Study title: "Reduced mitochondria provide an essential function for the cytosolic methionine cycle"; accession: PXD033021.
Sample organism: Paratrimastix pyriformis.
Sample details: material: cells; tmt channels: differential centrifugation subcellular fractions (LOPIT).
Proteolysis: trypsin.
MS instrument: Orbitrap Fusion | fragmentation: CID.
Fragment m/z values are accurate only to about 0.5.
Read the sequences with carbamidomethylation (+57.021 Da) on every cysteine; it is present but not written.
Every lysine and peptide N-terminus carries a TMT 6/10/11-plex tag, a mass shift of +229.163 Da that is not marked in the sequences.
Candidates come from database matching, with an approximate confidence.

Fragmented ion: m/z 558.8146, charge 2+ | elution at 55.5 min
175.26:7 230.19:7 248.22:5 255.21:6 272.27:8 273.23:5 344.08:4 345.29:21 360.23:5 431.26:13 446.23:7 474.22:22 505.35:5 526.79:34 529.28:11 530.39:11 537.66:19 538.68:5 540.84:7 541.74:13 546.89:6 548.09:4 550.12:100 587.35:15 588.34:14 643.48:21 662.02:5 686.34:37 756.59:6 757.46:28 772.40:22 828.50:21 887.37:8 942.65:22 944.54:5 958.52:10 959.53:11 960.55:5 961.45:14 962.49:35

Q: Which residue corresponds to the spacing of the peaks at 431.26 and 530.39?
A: Subtraction gives 99.13, which matches the residue mass of valine (V) (99.07).

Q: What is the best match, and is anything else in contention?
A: DELVAANR, probability 0.99

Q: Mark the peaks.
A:
| m/z | ion |
|---|---|
| 175.26 | y1 |
| 272.27 | y2-NH3 |
| 345.29 | b1 |
| 360.23 | y3 |
| 431.26 | y4 |
| 446.23 | a2 |
| 474.22 | b2 |
| 530.39 | y5 |
| 550.12 | p-H2O^2 |
| 587.35 | b3 |
| 643.48 | y6 |
| 686.34 | b4 |
| 757.46 | b5 |
| 772.40 | y7 |
| 828.50 | b6 |
| 942.65 | b7 |

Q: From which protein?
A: Saposin B-type domain-containing protein (PAPYR_2130, A0ABQ8UW07), residues 164 to 171.

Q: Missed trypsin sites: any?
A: Missed sites: 0.